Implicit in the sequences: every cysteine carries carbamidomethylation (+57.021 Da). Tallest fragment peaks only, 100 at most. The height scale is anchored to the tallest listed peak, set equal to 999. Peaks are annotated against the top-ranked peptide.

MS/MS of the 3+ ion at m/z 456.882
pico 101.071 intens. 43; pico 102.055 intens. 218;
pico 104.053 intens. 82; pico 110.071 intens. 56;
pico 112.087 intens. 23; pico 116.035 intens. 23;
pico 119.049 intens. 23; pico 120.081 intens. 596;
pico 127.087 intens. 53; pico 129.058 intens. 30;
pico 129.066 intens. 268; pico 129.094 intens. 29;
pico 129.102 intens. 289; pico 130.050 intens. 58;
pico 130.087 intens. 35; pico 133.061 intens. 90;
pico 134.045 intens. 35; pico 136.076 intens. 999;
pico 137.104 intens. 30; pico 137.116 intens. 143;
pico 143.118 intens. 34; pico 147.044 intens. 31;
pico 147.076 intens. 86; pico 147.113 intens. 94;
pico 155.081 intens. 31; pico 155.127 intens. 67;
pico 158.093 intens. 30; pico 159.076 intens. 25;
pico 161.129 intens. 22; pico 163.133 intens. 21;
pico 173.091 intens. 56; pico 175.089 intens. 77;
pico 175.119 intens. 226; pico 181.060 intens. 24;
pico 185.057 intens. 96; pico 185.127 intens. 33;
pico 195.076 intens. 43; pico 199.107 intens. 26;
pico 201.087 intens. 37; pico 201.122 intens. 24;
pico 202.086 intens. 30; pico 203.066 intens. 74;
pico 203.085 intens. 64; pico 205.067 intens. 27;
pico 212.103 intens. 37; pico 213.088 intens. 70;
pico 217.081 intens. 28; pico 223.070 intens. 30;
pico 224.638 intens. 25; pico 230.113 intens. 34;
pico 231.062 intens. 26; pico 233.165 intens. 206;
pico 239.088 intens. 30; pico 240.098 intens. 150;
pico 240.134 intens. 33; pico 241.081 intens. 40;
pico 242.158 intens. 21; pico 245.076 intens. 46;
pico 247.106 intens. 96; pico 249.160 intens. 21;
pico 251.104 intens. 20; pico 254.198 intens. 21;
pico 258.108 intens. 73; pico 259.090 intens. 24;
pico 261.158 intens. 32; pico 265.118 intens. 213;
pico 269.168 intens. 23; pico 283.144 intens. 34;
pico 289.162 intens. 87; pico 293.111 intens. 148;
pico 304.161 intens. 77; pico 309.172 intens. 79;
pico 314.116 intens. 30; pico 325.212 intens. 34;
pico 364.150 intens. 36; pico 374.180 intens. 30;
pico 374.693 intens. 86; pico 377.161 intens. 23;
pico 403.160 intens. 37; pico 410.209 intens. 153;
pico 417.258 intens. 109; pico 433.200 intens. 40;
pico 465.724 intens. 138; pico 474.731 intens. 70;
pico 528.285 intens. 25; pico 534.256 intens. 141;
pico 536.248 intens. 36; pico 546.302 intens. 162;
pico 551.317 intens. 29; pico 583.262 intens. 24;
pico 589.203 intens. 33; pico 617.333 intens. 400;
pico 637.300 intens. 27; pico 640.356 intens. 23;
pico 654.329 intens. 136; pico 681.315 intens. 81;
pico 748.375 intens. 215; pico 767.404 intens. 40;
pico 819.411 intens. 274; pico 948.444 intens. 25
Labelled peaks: 136.08 = imm. Y, 617.33 = y(5), 819.41 = y(7), 175.12 = y(1), 102.06 = a(1), 748.38 = y(6), 265.12 = int. YE-CO, 546.30 = y(4), 410.21 = y(7) 2+, 240.10 = b(2)-H2O, 293.11 = int. YE, 465.72 = y(8)-H2O 2+, 417.26 = y(3), 289.16 = y(2), 374.69 = y(6) 2+, 104.05 = imm. M, 309.17 = y(5) 2+, 175.09 = int. AM-CO, 258.11 = b(2), 474.73 = y(8) 2+, 203.09 = int. AM, 173.09 = int. EA-CO, 101.07 = imm. Q, 241.08 = b(2)-NH3, 201.09 = int. EA, 403.16 = b(3)-H2O, 364.15 = int. YEA, 230.11 = a(2), 158.09 = y(1)-NH3, 948.44 = y(8), 528.29 = y(4)-H2O, 112.09 = imm. R-NH3
Proposed peptides:
- EQYEAMAEKNR [0.99]
Elemental formula: C56H89N17O21S | Calculated mass: 1367.6140 Da | Explained intensity: 51% | Protein: Keratin, type I cytoskeletal 15 (KRT15, P19012) | Taxon: Homo sapiens | Order taken from the database: E1-Q2

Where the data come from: Source organism: Homo sapiens. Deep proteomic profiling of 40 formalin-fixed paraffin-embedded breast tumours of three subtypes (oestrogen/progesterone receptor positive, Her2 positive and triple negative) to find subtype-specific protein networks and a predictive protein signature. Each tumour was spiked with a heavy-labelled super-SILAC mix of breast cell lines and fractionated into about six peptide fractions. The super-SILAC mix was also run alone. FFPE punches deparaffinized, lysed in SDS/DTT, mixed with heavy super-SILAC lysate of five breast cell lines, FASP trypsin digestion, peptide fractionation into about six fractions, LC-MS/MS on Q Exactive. Recorded for this sample: material: breast tumour tissue (FFPE) spiked with super-SILAC mix. Proteolytic enzyme: trypsin. Peptides were fragmented with HCD.